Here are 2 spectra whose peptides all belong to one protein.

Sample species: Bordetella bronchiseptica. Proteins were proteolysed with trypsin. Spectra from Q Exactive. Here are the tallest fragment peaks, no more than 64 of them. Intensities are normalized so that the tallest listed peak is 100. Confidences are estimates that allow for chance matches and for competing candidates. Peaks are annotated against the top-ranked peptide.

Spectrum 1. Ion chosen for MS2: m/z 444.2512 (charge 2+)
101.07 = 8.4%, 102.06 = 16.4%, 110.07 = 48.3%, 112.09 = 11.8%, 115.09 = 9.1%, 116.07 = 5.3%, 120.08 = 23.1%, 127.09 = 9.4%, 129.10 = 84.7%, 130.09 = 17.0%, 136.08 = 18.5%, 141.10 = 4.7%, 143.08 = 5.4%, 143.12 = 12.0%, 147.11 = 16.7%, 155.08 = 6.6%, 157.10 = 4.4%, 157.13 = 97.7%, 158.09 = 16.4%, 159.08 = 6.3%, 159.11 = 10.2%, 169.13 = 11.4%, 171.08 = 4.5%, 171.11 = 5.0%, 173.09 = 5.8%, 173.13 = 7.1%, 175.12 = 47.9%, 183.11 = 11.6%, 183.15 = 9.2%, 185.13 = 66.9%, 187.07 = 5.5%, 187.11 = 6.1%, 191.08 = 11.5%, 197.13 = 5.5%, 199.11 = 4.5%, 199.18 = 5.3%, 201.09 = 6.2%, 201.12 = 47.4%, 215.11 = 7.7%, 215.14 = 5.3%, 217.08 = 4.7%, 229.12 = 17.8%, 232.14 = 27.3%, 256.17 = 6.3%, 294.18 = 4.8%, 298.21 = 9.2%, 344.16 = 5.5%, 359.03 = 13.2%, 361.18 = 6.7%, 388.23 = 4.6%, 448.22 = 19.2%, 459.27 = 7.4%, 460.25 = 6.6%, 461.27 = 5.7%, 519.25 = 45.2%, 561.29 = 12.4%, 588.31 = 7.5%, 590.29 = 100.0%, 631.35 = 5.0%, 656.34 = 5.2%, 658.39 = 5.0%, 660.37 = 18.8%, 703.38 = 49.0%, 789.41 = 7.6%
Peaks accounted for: y1 +R = 175.12 | y2 +G = 232.14 | y3 +E = 361.18 | y4 +S = 448.22 | y5 +A = 519.25 | y6 +A = 590.29 | y7 +I = 703.38 | b2 +AL = 185.13 | b3 +I = 298.21 | y1-NH3 = 158.09 | y2-NH3 = 215.11 | y3-NH3 = 344.16 | a2 = 157.13 | int. AA-CO = 115.09 | int. AA = 143.08 | int. AS = 159.08 | int. EG = 187.07 | int. SE = 217.08 | int. IAA = 256.17 | immonium E = 102.06 | immonium R-NH3 = 112.09
Putative peptide: ALIAASEGR
Certainty: 0.99

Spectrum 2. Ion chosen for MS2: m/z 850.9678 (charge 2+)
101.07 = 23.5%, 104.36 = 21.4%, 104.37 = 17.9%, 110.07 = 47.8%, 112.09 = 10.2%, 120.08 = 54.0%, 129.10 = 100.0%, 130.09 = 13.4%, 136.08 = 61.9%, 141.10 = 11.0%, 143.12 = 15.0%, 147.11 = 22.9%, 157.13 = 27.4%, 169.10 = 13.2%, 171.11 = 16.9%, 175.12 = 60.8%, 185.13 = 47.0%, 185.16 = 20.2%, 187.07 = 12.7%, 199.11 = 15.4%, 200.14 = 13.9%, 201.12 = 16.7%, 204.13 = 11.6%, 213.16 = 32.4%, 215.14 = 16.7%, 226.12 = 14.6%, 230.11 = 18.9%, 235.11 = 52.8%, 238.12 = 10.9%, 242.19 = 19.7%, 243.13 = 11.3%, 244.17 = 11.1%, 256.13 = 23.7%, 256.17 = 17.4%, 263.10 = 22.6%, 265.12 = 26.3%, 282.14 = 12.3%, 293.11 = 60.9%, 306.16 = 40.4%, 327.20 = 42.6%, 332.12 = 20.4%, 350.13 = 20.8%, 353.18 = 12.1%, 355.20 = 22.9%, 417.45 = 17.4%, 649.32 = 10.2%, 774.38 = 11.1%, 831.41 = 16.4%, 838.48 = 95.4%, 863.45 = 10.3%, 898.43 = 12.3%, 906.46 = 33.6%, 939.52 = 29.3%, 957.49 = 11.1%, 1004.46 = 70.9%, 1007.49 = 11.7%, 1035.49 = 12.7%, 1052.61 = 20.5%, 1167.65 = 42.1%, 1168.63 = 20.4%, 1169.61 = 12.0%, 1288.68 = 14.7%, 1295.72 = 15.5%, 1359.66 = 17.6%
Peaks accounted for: y1 +R = 175.12 | y7 = 838.48 | y8 +T = 939.52 | y9 +L = 1052.61 | y10 +D = 1167.65 | y11 +K = 1295.72 | b2 +YE = 293.11 | b5 +IKD = 649.32 | b7 +LT = 863.45 | a2 = 265.12 | immonium R-NH3 = 112.09 | immonium Y = 136.08
Putative peptide: YEIKDLTPPNEILR
Certainty: 0.99

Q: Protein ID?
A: SPFH domain/Band 7 family protein (L490_2428, A0ABR4RIB4).

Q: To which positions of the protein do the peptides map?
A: YEIKDLTPPNEILR (155-168), ALIAASEGR (182-190).

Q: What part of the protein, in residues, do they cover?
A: 23 of 302 residues covered (8%).